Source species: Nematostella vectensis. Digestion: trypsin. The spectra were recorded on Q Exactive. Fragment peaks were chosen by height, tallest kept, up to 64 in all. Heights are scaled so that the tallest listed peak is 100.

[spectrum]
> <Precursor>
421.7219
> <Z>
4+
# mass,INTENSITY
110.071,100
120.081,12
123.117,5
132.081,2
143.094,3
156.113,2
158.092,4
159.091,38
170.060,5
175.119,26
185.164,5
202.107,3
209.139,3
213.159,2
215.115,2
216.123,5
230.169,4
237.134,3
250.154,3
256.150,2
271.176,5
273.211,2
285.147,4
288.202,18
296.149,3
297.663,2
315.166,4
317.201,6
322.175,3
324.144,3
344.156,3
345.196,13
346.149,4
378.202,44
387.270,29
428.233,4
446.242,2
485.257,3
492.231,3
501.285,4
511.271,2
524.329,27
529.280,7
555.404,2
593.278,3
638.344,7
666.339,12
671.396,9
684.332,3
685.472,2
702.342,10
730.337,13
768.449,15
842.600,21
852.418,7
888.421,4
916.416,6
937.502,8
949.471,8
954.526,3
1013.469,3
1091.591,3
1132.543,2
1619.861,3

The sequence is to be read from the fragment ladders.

Given a precursor m/z of 421.7219 and a charge of 4+, the neutral mass equals 1682.858 Da.

In the y series, reading runs from the C-terminus and begins at water plus a proton (19.018):
y1 175.119: +156.101 = R
y2 288.202: +113.083 = L/I
y3 387.270: +99.068 = V
y4 524.329: +137.059 = H
y5 671.396: +147.067 = F
y6 768.449: +97.053 = P
y7 954.526: +186.077 = W
y8 1091.591: +137.065 = H
What remains between the final y ion and the whole peptide (MH+)? 592.27 = a gap (residues unknown)

The b ladder begins at 1.007 (a proton) and is read from the N-terminus:
b1 345.196: +344.189 = D with the terminal +229.16
b2 492.231: +147.035 = M(+15.99)
b3 593.278: +101.047 = T
b4 730.337: +137.059 = H
b5 916.416: +186.079 = W
b6 1013.469: +97.053 = P

(tmt)-DM(ox)THWPFHVIR is the matched peptide, and its calculated mass is 1682.855 Da. Note that the steps do not separate L from I.

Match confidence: 99%
Annotation: 175.119 (y1+), 288.202 (y2+), 387.270 (y3+), 524.329 (y4+), 671.396 (y5+), 768.449 (y6+), 954.526 (y7+), 1091.591 (y8+), 345.196 (b1+), 492.231 (b2+), 593.278 (b3+), 730.337 (b4+), 916.416 (b5+), 1013.469 (b6+), 158.092 (y1-NH3+), 271.176 (y2-NH3+), 937.502 (y7-NH3+), 428.233 (b2-CH4SO+), 529.280 (b3-CH4SO+), 666.339 (b4-CH4SO+), 852.418 (b5-CH4SO+), 949.471 (b6-CH4SO+), 317.201 (a1+), 702.342 (a4+), 888.421 (a5+), 185.164 (int VI-CO), 209.139 (int HV-CO), 213.159 (int VI), 237.134 (int HV), 296.149 (int HW-CO), 324.144 (int HW), 110.071 (H immonium), 120.081 (F immonium), 159.091 (W immonium), 230.169 (cleaved tag)